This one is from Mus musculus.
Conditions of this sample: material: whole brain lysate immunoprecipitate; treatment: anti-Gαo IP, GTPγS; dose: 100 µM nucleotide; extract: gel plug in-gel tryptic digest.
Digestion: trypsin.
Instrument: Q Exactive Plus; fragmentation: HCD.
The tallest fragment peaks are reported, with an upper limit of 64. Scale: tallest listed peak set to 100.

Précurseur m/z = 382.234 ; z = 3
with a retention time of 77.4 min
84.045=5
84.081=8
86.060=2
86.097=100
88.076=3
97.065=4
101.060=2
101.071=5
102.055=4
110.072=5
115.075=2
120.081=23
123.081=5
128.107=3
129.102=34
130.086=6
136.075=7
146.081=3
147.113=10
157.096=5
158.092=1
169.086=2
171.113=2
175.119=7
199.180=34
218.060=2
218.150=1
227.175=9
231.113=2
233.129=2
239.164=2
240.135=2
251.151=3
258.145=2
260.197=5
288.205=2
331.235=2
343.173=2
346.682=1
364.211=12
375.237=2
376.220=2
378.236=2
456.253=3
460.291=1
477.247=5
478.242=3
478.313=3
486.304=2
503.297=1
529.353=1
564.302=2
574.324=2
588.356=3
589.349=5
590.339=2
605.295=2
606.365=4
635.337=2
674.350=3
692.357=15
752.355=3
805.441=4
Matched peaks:
- imm(K-NH3), 84.08
- imm(L/I), 86.10
- y1-H2O, 129.10
- y1-NH3, 130.09
- y1, 147.11
- a2, 199.18
- b2, 227.18
- y2, 260.20
- y6^2, 346.68
- y6-H2O, 674.35
- y6, 692.36
- y7, 805.44
Assignment: IIILDDTTLK - probable
Monoisotopic mass: 1143.6751 Da | Cleavages seen: 5 of 9 | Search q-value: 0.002 | Protein: Ras-related protein Rab-7b (Rab7b, Q8VEA8) | Residues: 49-58 | Protein's organism: Mus musculus | Precursor neutral mass: 1143.680 Da | Order not shown by the fragments: D5-T8